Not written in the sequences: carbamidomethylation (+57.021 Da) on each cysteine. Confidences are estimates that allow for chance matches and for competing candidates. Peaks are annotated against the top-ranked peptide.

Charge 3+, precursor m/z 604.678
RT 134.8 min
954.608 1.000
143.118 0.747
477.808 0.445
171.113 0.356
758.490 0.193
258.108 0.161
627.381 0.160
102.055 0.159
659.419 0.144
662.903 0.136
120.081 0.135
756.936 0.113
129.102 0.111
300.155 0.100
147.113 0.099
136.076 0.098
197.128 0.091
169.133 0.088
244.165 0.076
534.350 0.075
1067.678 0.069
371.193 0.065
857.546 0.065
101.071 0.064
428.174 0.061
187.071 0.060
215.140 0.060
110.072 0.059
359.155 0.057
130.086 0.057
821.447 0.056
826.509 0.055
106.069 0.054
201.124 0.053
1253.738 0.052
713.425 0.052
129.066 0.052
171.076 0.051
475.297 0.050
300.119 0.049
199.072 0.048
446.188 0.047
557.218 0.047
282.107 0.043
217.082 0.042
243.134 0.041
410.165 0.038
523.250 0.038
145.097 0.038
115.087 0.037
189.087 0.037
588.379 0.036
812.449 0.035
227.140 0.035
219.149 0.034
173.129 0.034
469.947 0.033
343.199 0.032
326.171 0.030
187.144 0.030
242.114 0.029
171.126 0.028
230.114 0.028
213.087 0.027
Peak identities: 147.113 [y1]; 475.297 [y4]; 588.379 [y5]; 659.419 [y6]; 758.490 [y7]; 857.546 [y8]; 954.608 [y9]; 477.808 [y9²⁺]; 534.350 [y10²⁺]; 627.381 [y12²⁺]; 662.903 [y13²⁺]; 713.425 [y14²⁺]; 756.936 [y15²⁺]; 171.113 [b2]; 300.155 [b3]; 129.102 [y1-H2O]; 130.086 [y1-NH3]; 201.124 [y2-NH3]; 812.449 [y16-H2O²⁺]; 143.118 [a2]; 101.071 [int(AG-CO)]; 129.066 [int(AG)]; 169.133 [int(PV-CO)]; 171.076 [int(ST-H2O)]; 187.071 [int(GE)]; 189.087 [int(ST)]; 197.128 [int(PV)]; 199.072 [int(ES-H2O)]; 215.140 [int(LE-CO)]; 217.082 [int(ES)]; 230.114 [int(TAG)]; 243.134 [int(LE)]; 258.108 [int(AGE)]; 359.155 [int(TAGE)]; 371.193 [int(AGEI)]; 102.055 [E immonium]
Candidates: {"GLESTAGEIPVVAIRTAK": "firm"}
Molecular formula: C79H138N22O26
Matched intensity: 79%
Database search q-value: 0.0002
Protein: Protein disulfide-isomerase A3 (PDIA3, P30101)
Measured neutral mass: 1811.012 Da
Termini: one end was not made by the enzyme

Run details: Species of origin: Homo sapiens. Sample conditions: material: brain; extract: sarkosyl-insoluble fraction; method: label-free LC-MS/MS, Q Exactive Plus. The proteins underwent trypsin digestion. Fragmentation: HCD.